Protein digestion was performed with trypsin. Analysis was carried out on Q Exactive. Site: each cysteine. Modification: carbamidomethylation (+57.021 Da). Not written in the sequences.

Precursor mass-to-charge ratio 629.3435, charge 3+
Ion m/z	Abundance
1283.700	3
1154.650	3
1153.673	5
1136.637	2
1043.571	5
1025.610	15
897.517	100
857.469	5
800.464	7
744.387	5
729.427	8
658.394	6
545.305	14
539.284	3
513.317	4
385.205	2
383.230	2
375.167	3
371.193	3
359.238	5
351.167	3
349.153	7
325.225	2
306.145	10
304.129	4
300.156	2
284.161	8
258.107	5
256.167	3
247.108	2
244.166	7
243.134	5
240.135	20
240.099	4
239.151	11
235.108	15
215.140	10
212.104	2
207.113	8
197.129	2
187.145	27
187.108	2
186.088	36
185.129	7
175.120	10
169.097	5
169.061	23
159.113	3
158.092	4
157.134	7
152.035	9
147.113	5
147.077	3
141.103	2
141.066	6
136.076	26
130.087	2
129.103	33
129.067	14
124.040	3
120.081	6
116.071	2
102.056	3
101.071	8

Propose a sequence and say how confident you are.
#1 GQYAALEQKPAAIGELAR, probability 99%

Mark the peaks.
y1 175.120; y3 359.238; y5 545.305; y6 658.394; y7 729.427; y8 800.464; y9 897.517; y10 1025.610; y11 1153.673; b2 186.088; b3 349.153; y11-NH3 1136.637; b2-NH3 169.061; a2 158.092; internal PA-CO 141.103; internal AL-CO 157.134; internal PA 169.097; internal AL 185.129; internal YA-CO 207.113; internal LE-CO 215.140; internal YA 235.108; internal EQ-H2O 240.099; internal PAA 240.135; internal LE 243.134; internal AAL 256.167; internal EQ 258.107; internal IGE 300.156; internal YAA 306.145; internal LEQ 371.193; internal PAAIGE 539.284; Imm-Q 101.071; Imm-E 102.056; Imm-Y 136.076

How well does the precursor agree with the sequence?
Error +1.5 ppm vs. calculated m/z 629.3425.